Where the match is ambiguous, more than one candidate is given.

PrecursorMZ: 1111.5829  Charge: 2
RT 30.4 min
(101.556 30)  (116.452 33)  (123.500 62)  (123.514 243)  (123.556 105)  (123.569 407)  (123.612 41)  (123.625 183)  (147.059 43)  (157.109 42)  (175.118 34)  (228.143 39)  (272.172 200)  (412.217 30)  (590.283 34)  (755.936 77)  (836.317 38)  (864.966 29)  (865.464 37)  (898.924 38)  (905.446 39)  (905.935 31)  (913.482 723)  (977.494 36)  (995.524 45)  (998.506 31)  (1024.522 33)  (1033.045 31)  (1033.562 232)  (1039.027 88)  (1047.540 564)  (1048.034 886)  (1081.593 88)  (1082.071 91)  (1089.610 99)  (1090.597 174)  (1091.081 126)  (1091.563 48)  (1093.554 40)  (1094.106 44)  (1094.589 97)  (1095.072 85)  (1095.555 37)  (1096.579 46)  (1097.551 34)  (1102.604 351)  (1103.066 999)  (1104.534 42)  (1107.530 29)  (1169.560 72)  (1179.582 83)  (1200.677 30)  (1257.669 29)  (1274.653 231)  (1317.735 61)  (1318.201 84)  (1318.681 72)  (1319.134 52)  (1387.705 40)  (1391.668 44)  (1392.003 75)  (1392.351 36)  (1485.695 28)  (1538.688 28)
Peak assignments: 1169.560 [y10] | 228.143 [b2] | 1200.677 [b12] | 755.936 [b15 2+] | 913.482 [b18 2+] | 1024.522 [y20-H2O 2+] | 1103.066 [parent-NH3 2+]
Candidate: RAPIFVGGGVVFGPRPCDYSK
Probability correct: 90%
Formula: C102H156N28O26S | Explained intensity: 25% | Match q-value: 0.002 | From protein: Large ribosomal subunit protein uL4 (rplD, B2UMT9) | Protein's organism: Akkermansia muciniphila | Precursor neutral mass: 2221.151 Da | Order taken from the database: R1-A2, P3-V11, G13-R15, P16-D18, Y19-K21

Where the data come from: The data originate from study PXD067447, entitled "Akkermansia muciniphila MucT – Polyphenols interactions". Material from Akkermansia muciniphila ATCC BAA-835 was analysed. Sample conditions: strain: MucT (ATCC BAA-835); material: cells; medium: basal medium; treatment: vehicle control; time: 12 h. Peptides were generated by digestion with trypsin. Mass spectrometer Orbitrap Exploris 480, fragmentation HCD.